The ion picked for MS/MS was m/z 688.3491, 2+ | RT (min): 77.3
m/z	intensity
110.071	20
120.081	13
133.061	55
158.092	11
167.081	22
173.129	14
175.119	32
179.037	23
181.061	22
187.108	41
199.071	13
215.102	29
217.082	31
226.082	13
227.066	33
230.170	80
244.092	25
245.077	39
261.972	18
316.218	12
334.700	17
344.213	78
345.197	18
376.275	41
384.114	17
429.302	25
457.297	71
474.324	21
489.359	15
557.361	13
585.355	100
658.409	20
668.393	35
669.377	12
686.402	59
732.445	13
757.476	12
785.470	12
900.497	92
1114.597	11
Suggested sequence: (tmt)-NLQTVN(deam)VDEN (confidence 99%)
PTMs: a TMT 6/10/11-plex tag on the N-terminus and deamidation on N6
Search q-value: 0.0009
From protein: Large ribosomal subunit protein eL31 (RPL31, P62899)
Residues: 116-125
Protein's organism: Homo sapiens
Measured neutral mass: 1374.684 Da
Order not shown by the fragments: V7-D8
Ions assigned: 133.061 [y1] | 344.213 [b1] | 457.297 [b2] | 585.355 [b3] | 686.402 [b4] | 785.470 [b5] | 900.497 [b6] | 1114.597 [b8] | 244.092 [y2-H2O] | 245.077 [y2-NH3] | 668.393 [b4-H2O] | 669.377 [b4-NH3] | 316.218 [a1] | 429.302 [a2] | 557.361 [a3] | 658.409 [a4] | 757.476 [a5] | 187.108 [internal VN(deam)-CO] | 215.102 [internal VN(deam)] | 230.170 [cleaved tag]

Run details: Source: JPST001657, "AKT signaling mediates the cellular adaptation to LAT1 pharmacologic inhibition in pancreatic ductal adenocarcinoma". Sample origin: Homo sapiens. Protease for the digest: trypsin. For these measurements the instrument was Q Exactive.